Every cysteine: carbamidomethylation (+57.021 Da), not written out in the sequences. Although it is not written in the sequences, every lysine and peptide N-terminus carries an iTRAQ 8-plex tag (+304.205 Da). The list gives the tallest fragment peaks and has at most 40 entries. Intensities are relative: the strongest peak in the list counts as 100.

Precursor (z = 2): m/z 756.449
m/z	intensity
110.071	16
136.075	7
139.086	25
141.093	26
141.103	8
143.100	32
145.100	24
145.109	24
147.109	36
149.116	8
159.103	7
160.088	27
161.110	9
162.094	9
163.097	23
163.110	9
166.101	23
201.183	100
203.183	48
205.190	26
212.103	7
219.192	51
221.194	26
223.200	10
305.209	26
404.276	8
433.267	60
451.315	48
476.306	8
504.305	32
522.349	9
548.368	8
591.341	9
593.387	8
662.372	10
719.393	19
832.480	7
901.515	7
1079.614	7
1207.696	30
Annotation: y1 +K = 451.315; y2 +A = 522.349; y3 +A = 593.387; b1 +Q = 433.267; b2 +A = 504.305; b3 +S = 591.341; b4 +A = 662.372; b5 +G = 719.393; b6 +L = 832.480; a2 = 476.306; whole tag = 305.209
Suggested sequence: QASAGLSAAK
Reliability: 99%
Modified residues: only the fixed ones | Calculated monoisotopic mass: 1510.8929 Da | Source protein: Phycocyanin alpha subunit (cpcA1, B0JHB6) | Precursor neutral mass: 1510.883 Da | Residues whose order the peaks leave open: none

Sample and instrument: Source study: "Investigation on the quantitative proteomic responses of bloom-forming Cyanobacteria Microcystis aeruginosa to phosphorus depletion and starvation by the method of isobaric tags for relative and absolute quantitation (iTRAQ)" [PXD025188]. Organism(s): Microcystis aeruginosa. Conditions of this sample: strain: FACHB-905; material: cells; medium: BG-11 with varied phosphorus; time: 7 days; mixed conditions: phosphorus 5.4 mg/L (2 replicates), 0.054 mg/L (3 replicates), 0 mg/L (3 replicates); fraction: SCX fraction 7. Proteins were proteolysed with trypsin. Instrument and fragmentation method: Q Exactive HF, HCD.